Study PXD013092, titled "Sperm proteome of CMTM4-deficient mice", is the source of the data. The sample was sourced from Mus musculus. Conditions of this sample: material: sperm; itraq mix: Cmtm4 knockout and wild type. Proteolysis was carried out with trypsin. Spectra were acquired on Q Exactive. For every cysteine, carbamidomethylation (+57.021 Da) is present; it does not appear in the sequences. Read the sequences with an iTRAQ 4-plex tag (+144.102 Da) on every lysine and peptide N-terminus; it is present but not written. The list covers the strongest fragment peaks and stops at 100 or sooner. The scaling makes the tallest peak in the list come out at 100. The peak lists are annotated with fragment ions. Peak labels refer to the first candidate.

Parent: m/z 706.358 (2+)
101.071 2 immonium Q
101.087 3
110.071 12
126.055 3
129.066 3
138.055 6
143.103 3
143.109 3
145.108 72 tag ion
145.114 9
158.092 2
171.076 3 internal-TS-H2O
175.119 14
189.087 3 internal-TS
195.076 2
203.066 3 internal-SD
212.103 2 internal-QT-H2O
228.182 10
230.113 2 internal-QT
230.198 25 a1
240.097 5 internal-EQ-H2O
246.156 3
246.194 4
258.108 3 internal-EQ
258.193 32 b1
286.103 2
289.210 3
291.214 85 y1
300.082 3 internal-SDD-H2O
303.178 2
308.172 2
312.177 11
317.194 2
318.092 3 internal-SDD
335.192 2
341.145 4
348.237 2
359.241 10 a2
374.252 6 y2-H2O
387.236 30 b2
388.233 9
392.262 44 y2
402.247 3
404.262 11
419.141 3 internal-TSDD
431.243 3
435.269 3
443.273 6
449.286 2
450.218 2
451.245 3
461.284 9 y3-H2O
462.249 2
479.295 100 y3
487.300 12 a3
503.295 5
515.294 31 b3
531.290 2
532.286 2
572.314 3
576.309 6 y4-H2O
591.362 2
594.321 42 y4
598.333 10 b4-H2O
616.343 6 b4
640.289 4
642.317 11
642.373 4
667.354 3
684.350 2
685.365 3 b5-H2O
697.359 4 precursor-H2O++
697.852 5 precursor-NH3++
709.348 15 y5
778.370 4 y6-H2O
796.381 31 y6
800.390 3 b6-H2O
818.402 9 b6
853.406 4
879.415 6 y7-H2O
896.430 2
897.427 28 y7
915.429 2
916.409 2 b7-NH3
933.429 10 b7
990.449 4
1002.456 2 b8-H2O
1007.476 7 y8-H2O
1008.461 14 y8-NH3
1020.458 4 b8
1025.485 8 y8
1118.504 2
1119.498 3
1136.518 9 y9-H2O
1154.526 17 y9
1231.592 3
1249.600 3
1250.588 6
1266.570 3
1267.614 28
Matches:
- LEQTSDDSTK, probability 99%
Chemical formula: C52[13C]6H98N14[15N]2O24
Theoretical neutral mass: 1410.7082 Da
Backbone bonds with an ion: 9 of 9
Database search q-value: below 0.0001
Precursor neutral mass: 1410.701 Da